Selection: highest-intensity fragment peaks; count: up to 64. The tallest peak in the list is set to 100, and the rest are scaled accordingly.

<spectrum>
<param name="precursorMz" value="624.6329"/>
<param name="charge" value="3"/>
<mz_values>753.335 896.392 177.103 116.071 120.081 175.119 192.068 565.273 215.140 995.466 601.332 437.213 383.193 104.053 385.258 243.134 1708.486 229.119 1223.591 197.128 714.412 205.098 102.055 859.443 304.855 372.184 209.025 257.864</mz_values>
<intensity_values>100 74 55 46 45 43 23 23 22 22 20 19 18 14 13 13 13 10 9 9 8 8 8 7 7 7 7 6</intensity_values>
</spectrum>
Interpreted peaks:
* 175.119 = y(1) +R
* 437.213 = y(3) +FD
* 565.273 = y(4) +Q
* 753.335 = y(6) +GM
* 896.392 = y(7) +E[Methyl]
* 995.466 = y(8) +V
* 1223.591 = y(10) +EV
* 205.098 = b(2) +GF
* 177.103 = a(2)
* 215.140 = int EL-CO
* 229.119 = int EV
* 243.134 = int EL
* 102.055 = imm E
* 104.053 = imm M
* 120.081 = imm F
Proposed sequence: GFTTELEVVE[Methyl]GMQFDR
Certainty: 90%
Other candidates: none found
Molecular formula: C82H126N20O28S
Theoretical neutral mass: 1870.8771 Da
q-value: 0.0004
Precursor neutral mass: 1870.877 Da

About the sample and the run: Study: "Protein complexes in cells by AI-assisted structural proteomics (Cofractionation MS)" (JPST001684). The sample was sourced from Bacillus subtilis subsp. subtilis str. 168. The sample: strain: 168. Protein digestion was performed with trypsin. The instrument used was Q Exactive.